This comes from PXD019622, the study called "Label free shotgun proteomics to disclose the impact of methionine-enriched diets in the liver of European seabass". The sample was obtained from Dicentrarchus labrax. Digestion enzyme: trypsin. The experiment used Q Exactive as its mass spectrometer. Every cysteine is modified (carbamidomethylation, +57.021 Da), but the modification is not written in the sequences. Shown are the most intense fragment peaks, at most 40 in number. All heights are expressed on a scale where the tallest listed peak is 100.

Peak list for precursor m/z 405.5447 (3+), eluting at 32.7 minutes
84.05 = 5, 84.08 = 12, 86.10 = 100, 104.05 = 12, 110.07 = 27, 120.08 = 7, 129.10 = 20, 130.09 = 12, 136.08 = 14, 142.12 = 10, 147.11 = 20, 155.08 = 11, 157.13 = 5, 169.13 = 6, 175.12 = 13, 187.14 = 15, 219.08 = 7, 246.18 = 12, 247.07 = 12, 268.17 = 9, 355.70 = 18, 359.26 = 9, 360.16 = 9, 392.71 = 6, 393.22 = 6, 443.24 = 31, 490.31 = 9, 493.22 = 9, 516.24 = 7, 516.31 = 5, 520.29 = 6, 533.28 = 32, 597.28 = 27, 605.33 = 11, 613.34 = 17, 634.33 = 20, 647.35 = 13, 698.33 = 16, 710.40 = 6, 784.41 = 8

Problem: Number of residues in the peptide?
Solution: Residues: 11.

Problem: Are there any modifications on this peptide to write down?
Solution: Modifications to report: none.

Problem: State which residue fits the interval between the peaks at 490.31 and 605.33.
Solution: Gap: 115.02 | Match: aspartate (D) | Residue mass: 115.03

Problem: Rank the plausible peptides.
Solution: GQHTSVDMLVK
Probability correct: 99%
Also possible: -

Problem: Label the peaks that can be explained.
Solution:
84.05: imm. Q-NH3
84.08: imm. K-NH3
86.10: imm. L/I
104.05: imm. M
110.07: imm. H
129.10: y1-H2O
130.09: y1-NH3
147.11: y1
246.18: y2
359.26: y3
360.16: int. DML
490.31: y4
493.22: b5-H2O
605.33: y5